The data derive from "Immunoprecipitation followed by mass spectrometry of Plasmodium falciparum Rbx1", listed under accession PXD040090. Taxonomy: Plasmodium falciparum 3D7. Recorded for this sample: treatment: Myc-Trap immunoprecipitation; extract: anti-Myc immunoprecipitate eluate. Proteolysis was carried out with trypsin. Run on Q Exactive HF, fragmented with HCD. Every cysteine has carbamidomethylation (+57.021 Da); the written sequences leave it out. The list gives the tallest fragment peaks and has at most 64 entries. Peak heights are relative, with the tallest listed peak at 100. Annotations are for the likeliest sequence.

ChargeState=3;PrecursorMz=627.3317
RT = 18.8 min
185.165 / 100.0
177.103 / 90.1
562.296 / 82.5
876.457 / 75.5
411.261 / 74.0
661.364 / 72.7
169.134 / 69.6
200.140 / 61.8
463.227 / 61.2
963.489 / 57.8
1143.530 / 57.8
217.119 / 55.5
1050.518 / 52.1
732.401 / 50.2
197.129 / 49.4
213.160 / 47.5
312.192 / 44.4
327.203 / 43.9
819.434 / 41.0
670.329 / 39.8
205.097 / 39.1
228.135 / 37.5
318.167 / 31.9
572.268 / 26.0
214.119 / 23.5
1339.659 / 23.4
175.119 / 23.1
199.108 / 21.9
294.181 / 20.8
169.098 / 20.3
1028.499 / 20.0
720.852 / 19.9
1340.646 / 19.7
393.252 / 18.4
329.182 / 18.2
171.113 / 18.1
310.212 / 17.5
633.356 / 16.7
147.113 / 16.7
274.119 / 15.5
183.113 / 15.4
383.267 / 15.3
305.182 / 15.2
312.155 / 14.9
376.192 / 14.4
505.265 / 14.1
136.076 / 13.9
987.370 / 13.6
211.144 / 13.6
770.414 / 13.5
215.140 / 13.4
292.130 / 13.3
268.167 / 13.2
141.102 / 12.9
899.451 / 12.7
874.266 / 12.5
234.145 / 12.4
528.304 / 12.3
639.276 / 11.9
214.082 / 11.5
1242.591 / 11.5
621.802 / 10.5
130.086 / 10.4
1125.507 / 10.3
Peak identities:
y(1)	147.11
y(2)	234.15
y(3)	305.18
y(5)	505.27
y(6)	633.36
y(7)	770.41
y(8)	899.45
y(9)	1028.50
y(10)	1143.53
y(10)++	572.27
y(11)	1242.59
y(11)++	621.80
y(12)	1339.66
y(12)++	670.33
y(13)++	720.85
b(2)	213.16
b(3)	327.20
y(1)-NH3	130.09
y(2)-NH3	217.12
y(10)-H2O	1125.51
a(2)	185.17
int(ITP-H2O)	294.18
int(PVN(+0.98))	312.16
int(ITP)	312.19
int(NIT)	329.18
int(ITPV)	411.26
Suggested sequence: IVNITPVN(+0.98)EEHKAEASK
Certainty: confident
Mods: deamidation on N8
Mass error: +2.4 ppm
Cleavages seen: 14 of 16
Precursor neutral mass: 1878.973 Da